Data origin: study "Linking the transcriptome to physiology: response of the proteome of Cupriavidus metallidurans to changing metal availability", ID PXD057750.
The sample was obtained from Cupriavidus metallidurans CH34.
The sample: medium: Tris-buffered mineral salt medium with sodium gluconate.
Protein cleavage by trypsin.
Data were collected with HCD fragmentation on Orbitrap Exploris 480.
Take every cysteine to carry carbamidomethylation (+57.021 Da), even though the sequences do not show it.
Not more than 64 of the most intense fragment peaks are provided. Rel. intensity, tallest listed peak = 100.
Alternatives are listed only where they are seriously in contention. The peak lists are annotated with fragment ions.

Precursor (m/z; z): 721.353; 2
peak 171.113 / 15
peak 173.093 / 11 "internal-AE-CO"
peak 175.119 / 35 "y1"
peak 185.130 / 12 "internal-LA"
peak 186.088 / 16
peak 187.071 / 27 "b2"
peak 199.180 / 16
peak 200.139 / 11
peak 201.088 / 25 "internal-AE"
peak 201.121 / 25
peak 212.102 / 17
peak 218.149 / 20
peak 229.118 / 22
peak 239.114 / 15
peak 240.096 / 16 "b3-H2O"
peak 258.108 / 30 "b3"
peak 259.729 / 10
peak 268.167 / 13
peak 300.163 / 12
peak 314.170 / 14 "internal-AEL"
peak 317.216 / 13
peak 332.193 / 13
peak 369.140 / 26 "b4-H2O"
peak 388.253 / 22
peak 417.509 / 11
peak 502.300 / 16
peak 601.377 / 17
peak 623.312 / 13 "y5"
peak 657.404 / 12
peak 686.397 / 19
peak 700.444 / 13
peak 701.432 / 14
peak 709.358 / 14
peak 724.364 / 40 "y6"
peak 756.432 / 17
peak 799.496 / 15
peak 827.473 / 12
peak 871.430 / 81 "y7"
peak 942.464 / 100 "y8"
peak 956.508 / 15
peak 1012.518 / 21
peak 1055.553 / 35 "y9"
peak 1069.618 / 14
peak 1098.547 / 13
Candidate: EGAELAFTYVGER
Confidence: 99%
Modified residues: none | Elemental formula: C64H96N16O22 | Calculated mass: 1440.6885 Da | Intensity explained: 50% | Bond coverage: 8 of 12 | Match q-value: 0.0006 | Taxon: Cupriavidus metallidurans | Order not fixed by the main ion series: E1-G2, Y9-E12